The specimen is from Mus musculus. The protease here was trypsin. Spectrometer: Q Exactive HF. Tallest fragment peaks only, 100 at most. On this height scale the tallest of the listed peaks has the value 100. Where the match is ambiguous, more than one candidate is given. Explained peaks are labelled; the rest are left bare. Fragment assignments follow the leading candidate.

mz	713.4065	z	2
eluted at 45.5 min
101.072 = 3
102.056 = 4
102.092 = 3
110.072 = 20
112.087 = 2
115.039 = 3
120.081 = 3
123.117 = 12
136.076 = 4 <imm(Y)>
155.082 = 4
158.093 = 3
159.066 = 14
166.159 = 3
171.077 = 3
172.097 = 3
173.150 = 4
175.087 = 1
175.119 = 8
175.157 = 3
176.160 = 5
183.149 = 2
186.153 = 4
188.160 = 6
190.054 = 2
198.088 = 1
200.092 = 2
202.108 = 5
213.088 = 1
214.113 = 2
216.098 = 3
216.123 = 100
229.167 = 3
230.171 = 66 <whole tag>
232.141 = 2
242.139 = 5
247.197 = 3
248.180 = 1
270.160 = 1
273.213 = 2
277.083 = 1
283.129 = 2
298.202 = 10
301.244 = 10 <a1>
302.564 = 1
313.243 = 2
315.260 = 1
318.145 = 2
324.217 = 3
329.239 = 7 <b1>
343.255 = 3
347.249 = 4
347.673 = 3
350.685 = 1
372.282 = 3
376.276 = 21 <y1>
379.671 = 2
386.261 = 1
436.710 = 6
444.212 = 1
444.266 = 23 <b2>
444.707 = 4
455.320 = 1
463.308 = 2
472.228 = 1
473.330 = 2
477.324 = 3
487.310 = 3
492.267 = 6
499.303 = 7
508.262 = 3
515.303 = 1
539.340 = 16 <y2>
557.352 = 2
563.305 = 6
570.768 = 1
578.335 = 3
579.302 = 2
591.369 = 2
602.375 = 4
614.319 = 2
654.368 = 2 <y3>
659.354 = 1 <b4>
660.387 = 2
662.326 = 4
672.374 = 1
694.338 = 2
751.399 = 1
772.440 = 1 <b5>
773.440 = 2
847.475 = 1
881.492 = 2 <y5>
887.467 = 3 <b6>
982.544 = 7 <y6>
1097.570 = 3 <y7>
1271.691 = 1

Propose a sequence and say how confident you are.
(+229.16)-VN(+0.98)TNLDYK(+229.16)
ID confidence: 99%

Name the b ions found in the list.
b1, b2, b4, b5 and b6.

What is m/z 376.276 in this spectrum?
m/z 376.276 corresponds to y1, i.e. the last residue (K), charge 1+.